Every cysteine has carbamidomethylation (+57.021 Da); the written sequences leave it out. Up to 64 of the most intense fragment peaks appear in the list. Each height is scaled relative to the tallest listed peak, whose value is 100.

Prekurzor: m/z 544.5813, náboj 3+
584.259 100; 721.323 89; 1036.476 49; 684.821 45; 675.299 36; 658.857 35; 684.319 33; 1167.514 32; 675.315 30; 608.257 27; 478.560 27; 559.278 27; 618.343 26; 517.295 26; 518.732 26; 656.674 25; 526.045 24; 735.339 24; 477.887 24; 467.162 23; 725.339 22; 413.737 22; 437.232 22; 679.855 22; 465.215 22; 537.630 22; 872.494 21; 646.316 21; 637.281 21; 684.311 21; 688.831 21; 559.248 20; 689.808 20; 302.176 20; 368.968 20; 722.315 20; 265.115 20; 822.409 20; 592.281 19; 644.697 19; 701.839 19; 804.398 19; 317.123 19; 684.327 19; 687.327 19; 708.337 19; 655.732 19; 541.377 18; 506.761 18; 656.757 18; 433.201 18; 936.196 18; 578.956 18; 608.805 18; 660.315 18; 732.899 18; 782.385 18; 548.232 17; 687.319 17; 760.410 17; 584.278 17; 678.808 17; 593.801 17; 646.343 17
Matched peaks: y(9)^2 at 584.259; y(5) at 721.323; y(8) at 1036.476; y(11)^2 M+1 at 684.821; y(11)^2 at 684.319; y(9) at 1167.514; y(11)-H2O^2 at 675.315; y(8)^2 at 518.732; b(2) at 265.115; y(4) at 592.281
ID: YTSIMTDVEH[Oxidation]YTR
P(correct): 35%

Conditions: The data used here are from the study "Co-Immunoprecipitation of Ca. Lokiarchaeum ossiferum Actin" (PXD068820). Material from Candidatus Lokiarchaeum ossiferum was analysed. Recorded for this sample: material: formaldehyde-crosslinked cell lysate; treatment: anti-Lokiactin antibody pull-down; extract: immunoprecipitation, on-bead digest. Protein digestion was performed with trypsin. Measurements were performed with timsTOF HT as the instrument.